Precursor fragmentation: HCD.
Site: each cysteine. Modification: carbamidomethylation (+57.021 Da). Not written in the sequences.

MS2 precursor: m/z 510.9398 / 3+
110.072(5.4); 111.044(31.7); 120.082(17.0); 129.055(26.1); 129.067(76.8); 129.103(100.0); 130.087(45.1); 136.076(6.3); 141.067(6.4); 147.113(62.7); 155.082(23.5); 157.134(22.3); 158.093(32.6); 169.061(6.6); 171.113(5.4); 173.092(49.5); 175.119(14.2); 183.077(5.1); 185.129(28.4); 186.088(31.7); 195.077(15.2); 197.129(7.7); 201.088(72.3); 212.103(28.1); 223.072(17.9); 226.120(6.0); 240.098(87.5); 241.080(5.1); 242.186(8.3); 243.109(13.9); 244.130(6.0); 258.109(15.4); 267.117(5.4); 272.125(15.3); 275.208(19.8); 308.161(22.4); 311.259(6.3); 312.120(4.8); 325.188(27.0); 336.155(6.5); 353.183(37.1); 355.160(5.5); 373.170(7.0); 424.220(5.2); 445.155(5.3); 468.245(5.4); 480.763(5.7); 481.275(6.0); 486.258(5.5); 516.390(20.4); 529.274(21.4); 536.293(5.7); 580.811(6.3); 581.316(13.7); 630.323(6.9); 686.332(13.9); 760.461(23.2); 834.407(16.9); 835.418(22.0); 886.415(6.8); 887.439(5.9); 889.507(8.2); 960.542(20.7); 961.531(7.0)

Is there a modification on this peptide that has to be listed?
No reportable modification.

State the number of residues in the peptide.
The peptide has 13 residues.

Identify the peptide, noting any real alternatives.
EQIAEAEEDKIKK
Estimated probability: 99%
Alternative assignments: nothing close

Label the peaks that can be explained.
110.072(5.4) [n/a]; 111.044(31.7) [n/a]; 120.082(17.0) [n/a]; 129.055(26.1) [n/a]; 129.067(76.8) [n/a]; 129.103(100.0) [y1-H2O]; 130.087(45.1) [y1-NH3]; 136.076(6.3) [n/a]; 141.067(6.4) [n/a]; 147.113(62.7) [y1]; 155.082(23.5) [n/a]; 157.134(22.3) [n/a]; 158.093(32.6) [n/a]; 169.061(6.6) [n/a]; 171.113(5.4) [n/a]; 173.092(49.5) [n/a]; 175.119(14.2) [n/a]; 183.077(5.1) [n/a]; 185.129(28.4) [n/a]; 186.088(31.7) [n/a]; 195.077(15.2) [n/a]; 197.129(7.7) [n/a]; 201.088(72.3) [n/a]; 212.103(28.1) [n/a]; 223.072(17.9) [n/a]; 226.120(6.0) [n/a]; 240.098(87.5) [b2-H2O]; 241.080(5.1) [b2-NH3]; 242.186(8.3) [n/a]; 243.109(13.9) [n/a]; 244.130(6.0) [n/a]; 258.109(15.4) [b2]; 267.117(5.4) [n/a]; 272.125(15.3) [AEA internal]; 275.208(19.8) [y2]; 308.161(22.4) [n/a]; 311.259(6.3) [n/a]; 312.120(4.8) [n/a]; 325.188(27.0) [n/a]; 336.155(6.5) [n/a]; 353.183(37.1) [b3-H2O]; 355.160(5.5) [EDK-H2O internal]; 373.170(7.0) [EDK internal]; 424.220(5.2) [b4-H2O]; 445.155(5.3) [AEED internal]; 468.245(5.4) [n/a]; 480.763(5.7) [y8++]; 481.275(6.0) [n/a]; 486.258(5.5) [EDKI internal]; 516.390(20.4) [y4]; 529.274(21.4) [n/a]; 536.293(5.7) [y9-H2O++]; 580.811(6.3) [y10++]; 581.316(13.7) [n/a]; 630.323(6.9) [n/a]; 686.332(13.9) [n/a]; 760.461(23.2) [y6]; 834.407(16.9) [n/a]; 835.418(22.0) [n/a]; 886.415(6.8) [n/a]; 887.439(5.9) [n/a]; 889.507(8.2) [y7]; 960.542(20.7) [y8]; 961.531(7.0) [n/a]

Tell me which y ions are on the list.
y1, y2, y4, y6, y7, y8 and y10.

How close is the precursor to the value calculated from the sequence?
Calculated m/z 510.9385 implies an error of +2.5 ppm.

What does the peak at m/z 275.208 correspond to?
Identity of m/z 275.208: y2 - the last 2 residues (KK), charge 1+.

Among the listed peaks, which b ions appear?
b2.